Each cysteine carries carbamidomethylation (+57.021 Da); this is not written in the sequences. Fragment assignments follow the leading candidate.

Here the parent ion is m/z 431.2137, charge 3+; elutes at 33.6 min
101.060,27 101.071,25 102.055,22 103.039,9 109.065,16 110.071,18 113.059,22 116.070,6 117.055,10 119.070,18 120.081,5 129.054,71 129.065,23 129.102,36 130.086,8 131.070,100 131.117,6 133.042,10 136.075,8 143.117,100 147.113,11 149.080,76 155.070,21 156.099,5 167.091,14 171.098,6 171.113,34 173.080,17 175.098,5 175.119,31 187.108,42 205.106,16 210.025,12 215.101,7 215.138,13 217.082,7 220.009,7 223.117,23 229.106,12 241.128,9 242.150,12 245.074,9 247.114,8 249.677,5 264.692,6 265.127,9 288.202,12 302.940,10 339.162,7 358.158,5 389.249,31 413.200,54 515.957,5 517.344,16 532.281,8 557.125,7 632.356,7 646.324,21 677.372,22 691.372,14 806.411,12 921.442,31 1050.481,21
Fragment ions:
101.071,a(2)
102.055,imm. E
129.065,b(2)
133.042,imm. C(cam)
175.119,y(1)
242.150,b(3)
288.202,y(2)
389.249,y(3)
517.344,y(4)
677.372,y(5)
806.411,y(6)
921.442,y(7)
1050.481,y(8)
Leading candidate: AGLEDECKTLR - confident
Mods: only the fixed ones
Monoisotopic mass: 1290.6238 Da
Matched intensity: 22%
Backbone bonds with an ion: 9 of 10
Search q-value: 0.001
Protein match: Transport and Golgi organization protein 1 homolog (MIA3, Q5JRA6)
Residues: 1507-1517
Organism: Homo sapiens
Observed mass: 1290.619 Da
Order taken from the database: A1-G2

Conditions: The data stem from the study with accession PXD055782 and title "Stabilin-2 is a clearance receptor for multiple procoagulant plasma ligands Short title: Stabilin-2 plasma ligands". Taxonomy: Homo sapiens. Experimental condition: material: cultured cells incubated with human plasma; treatment: human plasma and biotin (TurboID proximity labeling); extract: streptavidin pull-down of biotinylated proteins. Peptides were generated by digestion with trypsin. Spectra were acquired by HCD fragmentation; the instrument was Q Exactive.